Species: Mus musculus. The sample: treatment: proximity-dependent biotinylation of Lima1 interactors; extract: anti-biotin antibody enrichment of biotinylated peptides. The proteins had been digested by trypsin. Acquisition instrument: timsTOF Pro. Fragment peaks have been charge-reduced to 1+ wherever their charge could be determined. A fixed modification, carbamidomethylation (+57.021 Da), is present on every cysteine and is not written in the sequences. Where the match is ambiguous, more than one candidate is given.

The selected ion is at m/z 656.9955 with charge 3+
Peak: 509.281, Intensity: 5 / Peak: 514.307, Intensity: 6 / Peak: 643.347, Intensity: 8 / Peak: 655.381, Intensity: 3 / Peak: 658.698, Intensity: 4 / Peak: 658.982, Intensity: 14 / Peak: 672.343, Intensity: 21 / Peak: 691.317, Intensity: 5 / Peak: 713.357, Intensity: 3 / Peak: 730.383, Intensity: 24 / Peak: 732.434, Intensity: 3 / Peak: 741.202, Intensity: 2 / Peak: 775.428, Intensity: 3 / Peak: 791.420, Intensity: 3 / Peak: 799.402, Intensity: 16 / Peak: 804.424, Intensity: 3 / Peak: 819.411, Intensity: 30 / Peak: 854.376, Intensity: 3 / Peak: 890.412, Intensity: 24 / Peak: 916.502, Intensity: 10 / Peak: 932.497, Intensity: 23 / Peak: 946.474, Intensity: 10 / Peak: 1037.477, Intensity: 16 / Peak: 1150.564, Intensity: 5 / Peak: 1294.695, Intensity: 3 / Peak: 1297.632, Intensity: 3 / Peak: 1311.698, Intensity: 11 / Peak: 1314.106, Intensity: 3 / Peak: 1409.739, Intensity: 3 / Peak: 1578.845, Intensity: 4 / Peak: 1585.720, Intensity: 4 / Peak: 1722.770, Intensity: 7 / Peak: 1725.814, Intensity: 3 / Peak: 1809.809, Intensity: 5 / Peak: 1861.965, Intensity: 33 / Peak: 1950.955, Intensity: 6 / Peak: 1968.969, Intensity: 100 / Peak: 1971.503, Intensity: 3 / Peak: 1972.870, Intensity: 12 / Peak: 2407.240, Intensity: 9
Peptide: RP(+15.99)PSAFFLFCSENRPK
Est. probability: 0.25
Next best: RPP(+15.99)SAFFLFCSENRPK, probability 0.25
Positional isomers that this scan does not fully resolve.
Measured neutral mass: 1967.965 Da
Assignments (best match): 1968.97 prec; 819.41 b7; 890.41 y7; 730.38 y6; 932.50 b8; 672.34 b6; 1037.48 y8; 643.35 y5; 514.31 y4; 1150.56 y9; 1725.81 b14; 713.36 y6-NH3; 791.42 a7; 1297.63 y10